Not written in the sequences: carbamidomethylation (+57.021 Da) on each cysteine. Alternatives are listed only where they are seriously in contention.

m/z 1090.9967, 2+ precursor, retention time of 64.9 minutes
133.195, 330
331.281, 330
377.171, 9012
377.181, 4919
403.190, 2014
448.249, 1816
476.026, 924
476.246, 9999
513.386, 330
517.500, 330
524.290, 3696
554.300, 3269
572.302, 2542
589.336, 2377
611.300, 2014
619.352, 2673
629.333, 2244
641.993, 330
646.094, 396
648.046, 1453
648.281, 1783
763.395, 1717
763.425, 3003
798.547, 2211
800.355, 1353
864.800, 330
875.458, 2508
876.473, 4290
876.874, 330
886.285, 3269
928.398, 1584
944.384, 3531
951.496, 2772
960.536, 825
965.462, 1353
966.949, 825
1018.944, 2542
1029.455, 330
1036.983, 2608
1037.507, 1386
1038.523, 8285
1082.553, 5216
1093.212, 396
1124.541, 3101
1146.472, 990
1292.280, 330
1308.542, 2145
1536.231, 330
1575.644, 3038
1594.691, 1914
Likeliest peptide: TFQVLGDLYSEEDCTYLK
Reliability: fairly high, 90%
Modifications: only the fixed ones
Chemical formula: C97H145N21O34S
Calculated mass: 2179.9984 Da
Intensity explained: 28%
Observed mass: 2179.979 Da
Peaks accounted for: 928.398 y7+, 966.949 y16++, 377.181 b3+ +TFQ, 476.246 b4+ +V, 589.336 b5+ +L, 1037.507 b9+, 1124.541 b10+ +S, 1575.644 y13-NH3+, 572.302 b5-NH3+, 629.333 b6-NH3+

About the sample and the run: Sample conditions: organism: Macaca fascicularis; material: sperm. Proteins were cut into peptides with trypsin. These spectra were measured on timsTOF Pro.